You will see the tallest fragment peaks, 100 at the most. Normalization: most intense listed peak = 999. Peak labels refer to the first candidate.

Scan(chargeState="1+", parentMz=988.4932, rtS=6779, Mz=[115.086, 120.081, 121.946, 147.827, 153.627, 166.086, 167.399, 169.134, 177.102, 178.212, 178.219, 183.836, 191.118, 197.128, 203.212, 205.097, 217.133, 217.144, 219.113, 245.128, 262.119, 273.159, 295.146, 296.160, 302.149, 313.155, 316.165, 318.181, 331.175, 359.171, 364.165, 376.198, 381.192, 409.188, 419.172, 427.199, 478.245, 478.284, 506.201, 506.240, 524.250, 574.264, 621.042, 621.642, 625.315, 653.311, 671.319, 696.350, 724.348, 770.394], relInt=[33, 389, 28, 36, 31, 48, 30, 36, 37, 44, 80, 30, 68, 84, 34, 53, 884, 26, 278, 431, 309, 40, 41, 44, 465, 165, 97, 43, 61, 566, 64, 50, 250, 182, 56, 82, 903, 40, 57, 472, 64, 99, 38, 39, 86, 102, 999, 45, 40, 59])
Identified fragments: y1 +F at 166.09, y2 +F at 313.16, y4 +GG at 427.20, y5 +F at 574.26, y6 +P at 671.32, y7 +V at 770.39, b2 +FA at 219.11, b3 +V at 318.18, y2-H2O at 295.15, y4-H2O at 409.19, a2 at 191.12, internal FGG at 262.12, internal PFG at 302.15, internal PFGG at 359.17, internal PFGGF at 506.24, Imm-F at 120.08
Interpretation: FAVPFGGFF [almost certain, 99%]
Modified residues: none | Share of listed intensity explained: 52% | Bonds covered: 6 of 8 | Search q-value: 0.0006 | Measured neutral mass: 987.486 Da

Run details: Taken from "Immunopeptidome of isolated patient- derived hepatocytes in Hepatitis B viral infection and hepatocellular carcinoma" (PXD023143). Taxon: Homo sapiens. Sample conditions: extract: HLA-I bound peptides (immunoprecipitation). Enzyme: none (no digestion step). Precursors were fragmented using HCD; instrument: Orbitrap Fusion Lumos.